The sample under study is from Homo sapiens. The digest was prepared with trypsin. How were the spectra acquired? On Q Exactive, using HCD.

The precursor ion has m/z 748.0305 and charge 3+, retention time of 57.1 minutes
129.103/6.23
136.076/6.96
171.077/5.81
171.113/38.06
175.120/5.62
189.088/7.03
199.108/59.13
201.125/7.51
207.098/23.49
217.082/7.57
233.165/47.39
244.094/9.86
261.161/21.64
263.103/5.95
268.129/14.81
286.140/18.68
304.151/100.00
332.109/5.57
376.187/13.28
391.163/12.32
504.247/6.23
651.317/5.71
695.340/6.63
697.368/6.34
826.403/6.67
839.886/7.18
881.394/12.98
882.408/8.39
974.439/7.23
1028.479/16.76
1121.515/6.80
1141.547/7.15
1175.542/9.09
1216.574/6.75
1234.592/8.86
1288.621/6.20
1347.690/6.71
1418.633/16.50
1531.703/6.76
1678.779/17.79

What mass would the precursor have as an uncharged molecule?
2241.070 Da; that is (m/z − 1.00728) times 3.

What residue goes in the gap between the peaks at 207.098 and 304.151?
With a residue mass of 97.053, proline (P) matches the gap of 97.053.

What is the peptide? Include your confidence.
1. LFDQFFGEHLLESDLFPTS (99%)

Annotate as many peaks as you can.
y2 +TS 207.098
y3 +P 304.151
b2 +LF 261.161
b3 +D 376.187
b4 +Q 504.247
b5 +F 651.317
b9 1121.515
b10 +L 1234.592
b14 1678.779
b14^2+ 839.886
y2-H2O 189.088
y3-H2O 286.140
b10-H2O 1216.574
a2 233.165
int. PT-CO 171.113
int. PT 199.108
int. ES 217.082
int. DQ 244.094
int. FD 263.103
int. ESD 332.109
int. FDQ 391.163

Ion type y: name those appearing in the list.
y2 and y3.

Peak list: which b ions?
b2, b3, b4, b5, b9, b10 and b14.

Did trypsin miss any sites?
It has none.